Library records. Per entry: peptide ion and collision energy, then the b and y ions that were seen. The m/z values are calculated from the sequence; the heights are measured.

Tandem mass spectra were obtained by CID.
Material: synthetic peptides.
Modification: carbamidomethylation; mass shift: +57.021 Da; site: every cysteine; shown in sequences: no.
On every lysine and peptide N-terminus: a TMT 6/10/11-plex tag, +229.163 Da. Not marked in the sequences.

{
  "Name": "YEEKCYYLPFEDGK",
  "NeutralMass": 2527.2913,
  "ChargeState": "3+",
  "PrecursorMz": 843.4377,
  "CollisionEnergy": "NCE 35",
  "peakList": [[376.28, 5, "y1+"], [393.23, 1, "b1+"], [433.30, 30, "y2+"], [461.25, 5, "y6++"], [504.79, 2, "b4++"], [517.79, 2, "y7++"], [522.28, 2, "b2+"], [548.32, 7, "y3+"], [599.32, 1, "y8++"], [651.32, 4, "b3+"], [666.34, 6, "b6++"], [677.37, 4, "y4+"], [680.85, 3, "y9++"], [747.87, 25, "b7++"], [804.41, 100, "b8++"], [824.44, 8, "y5+"], [921.49, 44, "y6+"], [926.47, 7, "b10++"], [939.50, 2, "y11++"], [990.99, 8, "b11++"], [1004.02, 4, "y12++"], [1034.57, 7, "y7+"], [1048.51, 35, "b12++"], [1068.54, 3, "y13++"], [1077.02, 2, "b13++"], [1197.64, 4, "y8+"], [1494.73, 5, "b7+"], [1607.82, 8, "b8+"]]
}

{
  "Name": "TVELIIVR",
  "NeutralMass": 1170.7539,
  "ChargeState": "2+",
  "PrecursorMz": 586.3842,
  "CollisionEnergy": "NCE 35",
  "peakList": [[175.12, 18, "y1+"], [274.19, 5, "y2+"], [331.22, 21, "b1+"], [371.74, 3, "y6++"], [387.27, 8, "y3+"], [430.29, 13, "b2+"], [500.36, 7, "y4+"], [559.33, 55, "b3+"], [613.44, 49, "y5+"], [672.41, 64, "b4+"], [742.48, 21, "y6+"], [785.50, 100, "b5+"], [841.55, 32, "y7+"], [898.58, 69, "b6+"], [997.65, 38, "b7+"]]
}

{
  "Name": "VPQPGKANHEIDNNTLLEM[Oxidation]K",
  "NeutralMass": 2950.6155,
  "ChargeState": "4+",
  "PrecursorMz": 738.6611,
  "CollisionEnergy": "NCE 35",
  "peakList": [[326.68, 2, "y3++"], [329.24, 2, "b1+"], [376.28, 13, "y1+"], [383.22, 5, "y4++"], [439.76, 3, "y5++"], [463.28, 1, "b9+++"], [490.29, 1, "y6++"], [506.29, 5, "b10+++"], [523.31, 23, "y2+"], [533.34, 1, "b6++"], [543.99, 7, "b11+++"], [554.35, 1, "b3+"], [568.86, 1, "b7++"], [582.33, 13, "b12+++"], [604.33, 1, "y8++"], [620.34, 4, "b13+++"], [625.88, 2, "b8++"], [651.40, 2, "b4+"], [652.35, 43, "y3+"], [658.36, 11, "b14+++"], [692.04, 59, "b15+++"], [694.41, 3, "b9++"], [718.39, 11, "y10++"], [729.74, 20, "b16+++"], [758.94, 4, "b10++"], [765.44, 32, "y4+"], [767.43, 100, "b17+++"], [810.44, 75, "b18+++"], [815.48, 3, "b11++"], [859.46, 32, "b19+++"], [872.99, 7, "b12++"], [875.14, 3, "y19+++"], [878.52, 9, "y5+"], [930.01, 2, "b13++"], [979.57, 3, "y6+"], [987.03, 7, "b14++"], [1037.56, 5, "b15++"], [1094.10, 16, "b16++"], [1150.64, 7, "b17++"], [1207.66, 1, "y8+"], [1322.68, 1, "y9+"]]
}

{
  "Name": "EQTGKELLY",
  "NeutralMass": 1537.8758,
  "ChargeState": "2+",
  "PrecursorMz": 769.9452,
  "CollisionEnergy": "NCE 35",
  "peakList": [[359.21, 5, "b1+"], [487.27, 5, "b2+"], [501.80, 8, "b5++"], [566.32, 46, "b6++"], [588.32, 5, "b3+"], [622.87, 59, "b7++"], [645.34, 1, "b4+"], [679.41, 100, "b8++"], [894.55, 1, "y5+"], [951.57, 7, "y6+"], [1052.62, 6, "y7+"], [1180.68, 7, "y8+"]]
}

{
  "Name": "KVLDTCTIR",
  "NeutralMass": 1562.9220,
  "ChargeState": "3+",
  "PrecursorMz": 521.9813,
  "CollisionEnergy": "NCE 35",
  "peakList": [[175.12, 9, "y1+"], [288.20, 3, "y2+"], [294.22, 14, "b1++"], [343.75, 18, "b2++"], [389.25, 2, "y3+"], [400.29, 13, "b3++"], [457.81, 100, "b4++"], [508.33, 14, "b5++"], [549.28, 2, "y4+"], [587.43, 2, "b1+"], [588.35, 18, "b6++"], [638.87, 49, "b7++"], [650.33, 55, "y5+"], [686.50, 8, "b2+"], [695.41, 23, "b8++"], [765.36, 9, "y6+"], [878.44, 5, "y7+"], [977.51, 3, "y8+"]]
}

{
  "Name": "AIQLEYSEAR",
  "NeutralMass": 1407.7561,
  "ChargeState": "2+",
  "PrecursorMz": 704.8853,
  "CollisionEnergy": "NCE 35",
  "peakList": [[246.16, 52, "y2+"], [301.21, 33, "b1+"], [375.20, 2, "y3+"], [377.67, 3, "y6++"], [414.29, 33, "b2+"], [462.23, 7, "y4+"], [542.35, 45, "b3+"], [625.29, 75, "y5+"], [655.43, 31, "b4+"], [754.34, 18, "y6+"], [784.48, 100, "b5+"], [867.42, 29, "y7+"], [947.54, 36, "b6+"], [995.48, 42, "y8+"], [1034.57, 20, "b7+"], [1108.56, 41, "y9+"], [1163.61, 85, "b8+"], [1234.65, 24, "b9+"]]
}

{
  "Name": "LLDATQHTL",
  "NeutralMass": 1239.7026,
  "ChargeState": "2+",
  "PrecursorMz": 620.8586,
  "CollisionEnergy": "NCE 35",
  "peakList": [[233.15, 1, "y2+"], [343.25, 2, "b1+"], [370.21, 6, "y3+"], [456.34, 2, "b2+"], [498.27, 7, "y4+"], [504.79, 29, "b7++"], [555.31, 100, "b8++"], [571.37, 21, "b3+"], [599.31, 4, "y5+"], [642.40, 2, "b4+"], [670.35, 9, "y6+"], [743.45, 6, "b5+"], [785.38, 1, "y7+"], [871.51, 29, "b6+"], [898.46, 1, "y8+"], [1008.57, 3, "b7+"]]
}

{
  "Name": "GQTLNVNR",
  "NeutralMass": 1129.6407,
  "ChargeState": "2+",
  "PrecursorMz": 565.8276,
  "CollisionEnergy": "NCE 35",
  "peakList": [[175.12, 32, "y1+"], [287.19, 12, "b1+"], [289.16, 4, "y2+"], [308.18, 4, "y5++"], [358.71, 8, "y6++"], [388.23, 13, "y3+"], [415.25, 22, "b2+"], [422.74, 3, "y7++"], [502.27, 24, "y4+"], [516.30, 52, "b3+"], [615.36, 20, "y5+"], [629.38, 50, "b4+"], [716.40, 29, "y6+"], [743.42, 100, "b5+"], [842.49, 59, "b6+"], [844.46, 20, "y7+"], [956.54, 94, "b7+"]]
}

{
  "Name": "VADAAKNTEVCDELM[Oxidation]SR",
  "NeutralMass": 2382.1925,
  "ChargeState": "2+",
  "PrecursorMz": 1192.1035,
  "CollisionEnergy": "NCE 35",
  "peakList": [[400.28, 3, "b2+"], [513.22, 1, "y8++"], [515.30, 48, "b3+"], [522.27, 5, "y4+"], [586.34, 5, "b4+"], [651.31, 37, "y5+"], [657.38, 8, "b5+"], [679.89, 1, "b9++"], [729.42, 1, "b10++"], [766.34, 3, "y6+"], [809.44, 1, "b11++"], [863.92, 5, "y12++"], [866.95, 14, "b12++"], [899.44, 3, "y13++"], [926.37, 16, "y7+"], [931.47, 4, "b13++"], [934.96, 100, "y14++"], [988.01, 6, "b14++"], [992.47, 5, "y15++"], [1014.63, 17, "b6+"], [1025.44, 15, "y8+"], [1027.99, 12, "y16++"], [1061.53, 2, "b15++"], [1105.05, 13, "b16++"], [1128.68, 25, "b7+"], [1154.48, 3, "y9+"], [1229.73, 3, "b8+"], [1255.53, 5, "y10+"], [1358.77, 25, "b9+"], [1369.57, 11, "y11+"], [1457.84, 13, "b10+"], [1617.87, 3, "b11+"], [1726.83, 4, "y12+"], [1732.89, 84, "b12+"], [1797.87, 4, "y13+"], [1861.94, 8, "b13+"], [1868.90, 15, "y14+"], [1975.02, 3, "b14+"], [1983.93, 2, "y15+"]]
}

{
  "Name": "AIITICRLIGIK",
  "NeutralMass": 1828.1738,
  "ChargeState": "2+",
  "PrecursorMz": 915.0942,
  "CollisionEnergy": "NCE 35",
  "peakList": [[301.21, 52, "b1+"], [376.28, 99, "y1+"], [414.29, 80, "b2+"], [464.83, 3, "y6++"], [489.36, 18, "y2+"], [527.38, 61, "b3+"], [529.32, 13, "b7++"], [544.84, 7, "y7++"], [546.38, 100, "y3+"], [585.87, 12, "b8++"], [601.39, 6, "y8++"], [628.42, 48, "b4+"], [642.41, 15, "b9++"], [651.91, 12, "y9++"], [659.47, 38, "y4+"], [670.92, 37, "b10++"], [708.45, 9, "y10++"], [727.46, 33, "b11++"], [741.51, 31, "b5+"], [764.99, 17, "y11++"], [772.55, 38, "y5+"], [928.65, 20, "y6+"], [1057.64, 27, "b7+"], [1088.68, 45, "y7+"], [1170.72, 20, "b8+"], [1201.77, 32, "y8+"], [1283.81, 66, "b9+"], [1302.81, 79, "y9+"], [1340.83, 19, "b10+"], [1415.90, 72, "y10+"], [1453.91, 67, "b11+"], [1528.98, 33, "y11+"]]
}

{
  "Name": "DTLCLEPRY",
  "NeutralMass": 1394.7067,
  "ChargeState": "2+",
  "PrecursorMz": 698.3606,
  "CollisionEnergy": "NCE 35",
  "peakList": [[345.20, 8, "b1+"], [419.20, 2, "y6++"], [435.24, 72, "y3+"], [446.24, 3, "b2+"], [559.33, 6, "b3+"], [564.28, 2, "y4+"], [607.82, 13, "b8++"], [677.36, 3, "y5+"], [719.36, 8, "b4+"], [832.44, 12, "b5+"], [837.39, 3, "y6+"], [950.48, 3, "y7+"], [961.49, 100, "b6+"], [1051.52, 10, "y8+"]]
}

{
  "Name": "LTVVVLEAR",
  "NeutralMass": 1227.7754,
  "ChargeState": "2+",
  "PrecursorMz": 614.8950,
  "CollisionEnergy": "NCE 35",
  "peakList": [[175.12, 4, "y1+"], [246.16, 88, "y2+"], [343.25, 25, "b1+"], [343.71, 3, "y6++"], [375.20, 4, "y3+"], [444.30, 15, "b2+"], [488.28, 5, "y4+"], [543.37, 19, "b3+"], [587.35, 10, "y5+"], [642.44, 39, "b4+"], [686.42, 16, "y6+"], [741.51, 50, "b5+"], [785.49, 16, "y7+"], [854.59, 35, "b6+"], [886.54, 50, "y8+"], [983.63, 100, "b7+"], [1054.67, 12, "b8+"]]
}